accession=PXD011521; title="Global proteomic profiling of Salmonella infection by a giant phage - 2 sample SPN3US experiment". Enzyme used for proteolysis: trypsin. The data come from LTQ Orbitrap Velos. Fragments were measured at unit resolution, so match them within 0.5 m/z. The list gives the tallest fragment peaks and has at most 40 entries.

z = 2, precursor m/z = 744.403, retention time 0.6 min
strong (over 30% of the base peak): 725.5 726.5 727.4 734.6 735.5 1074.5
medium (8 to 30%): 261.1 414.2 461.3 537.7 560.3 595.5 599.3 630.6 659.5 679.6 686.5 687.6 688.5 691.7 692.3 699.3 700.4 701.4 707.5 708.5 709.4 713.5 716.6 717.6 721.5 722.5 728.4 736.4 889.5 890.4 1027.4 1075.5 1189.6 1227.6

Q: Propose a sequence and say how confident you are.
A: LGGADGKTEVVSIGGK
Confidence: 99%

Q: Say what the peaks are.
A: y3 261.1, y5 461.3, y6 560.3, y9 889.5, y11 1074.5, y12 1189.6, y12^2 595.5, b5 414.2, b7 599.3, b8 700.4, b11 1027.4, b13 1227.6, y7 or y14^2 659.5, parent-18^2 735.5, b8+i 701.4, y9+i 890.4, y11+i 1075.5

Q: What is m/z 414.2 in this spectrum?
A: The m/z 414.2 peak is b5, meaning the first 5 residues (LGGAD), charge 1+.

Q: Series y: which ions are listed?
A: y3, y5, y6, y9, y11 and y12.

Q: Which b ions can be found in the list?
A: b5, b7, b8, b11 and b13.

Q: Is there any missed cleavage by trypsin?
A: The missed-cleavage count is 1, with no cut after K7.